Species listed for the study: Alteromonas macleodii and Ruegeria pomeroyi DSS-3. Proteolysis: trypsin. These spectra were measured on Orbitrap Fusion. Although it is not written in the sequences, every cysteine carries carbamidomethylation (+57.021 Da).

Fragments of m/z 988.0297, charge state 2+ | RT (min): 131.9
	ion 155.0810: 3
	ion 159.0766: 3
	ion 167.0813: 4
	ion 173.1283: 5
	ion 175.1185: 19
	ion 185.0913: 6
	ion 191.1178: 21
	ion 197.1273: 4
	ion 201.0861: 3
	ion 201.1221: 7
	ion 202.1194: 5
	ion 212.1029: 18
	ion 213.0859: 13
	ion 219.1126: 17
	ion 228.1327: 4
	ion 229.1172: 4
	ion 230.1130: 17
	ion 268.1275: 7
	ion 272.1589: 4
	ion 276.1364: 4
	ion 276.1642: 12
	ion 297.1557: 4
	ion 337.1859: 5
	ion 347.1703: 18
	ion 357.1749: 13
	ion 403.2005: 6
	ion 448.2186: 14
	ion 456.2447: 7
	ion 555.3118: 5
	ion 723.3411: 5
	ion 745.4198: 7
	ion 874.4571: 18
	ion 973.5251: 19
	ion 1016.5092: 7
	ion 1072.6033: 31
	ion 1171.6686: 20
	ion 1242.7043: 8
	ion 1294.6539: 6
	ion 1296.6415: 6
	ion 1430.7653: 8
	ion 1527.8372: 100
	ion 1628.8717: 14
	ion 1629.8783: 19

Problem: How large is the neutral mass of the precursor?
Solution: Taking the proton mass 1.00728 off the m/z and then multiplying by 2 gives 1974.045 Da.

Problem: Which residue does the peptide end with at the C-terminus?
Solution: That is arginine (R).

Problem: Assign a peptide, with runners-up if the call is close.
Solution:
1) AFQTPSTAVVVELLNETR 0.99

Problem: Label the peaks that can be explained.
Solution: 175.1185: y1, 276.1642: y2, 745.4198: y6, 874.4571: y7, 973.5251: y8, 1072.6033: y9, 1171.6686: y10, 1242.7043: y11, 1430.7653: y13, 1527.8372: y14, 1628.8717: y15, 219.1126: b2, 347.1703: b3, 448.2186: b4, 191.1178: a2, 167.0813: int(PS-H2O), 185.0913: int(PS), 201.1221: int(VE-CO), 202.1194: int(QT-CO), 212.1029: int(QT-H2O), 228.1327: int(LN), 229.1172: int(VE), 230.1130: int(QT), 272.1589: int(TAV), 357.1749: int(LNE), 456.2447: int(PSTAV), 555.3118: int(PSTAVV), 1629.8783: y15 M+1

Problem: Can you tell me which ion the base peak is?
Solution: m/z 1527.8372: y14, the last 14 residues (PSTAVVVELLNETR), charge 1+.

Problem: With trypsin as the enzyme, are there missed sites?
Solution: No site was missed.

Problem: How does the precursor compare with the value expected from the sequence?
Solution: theoretical_mz=988.0284; error=+1.3 ppm.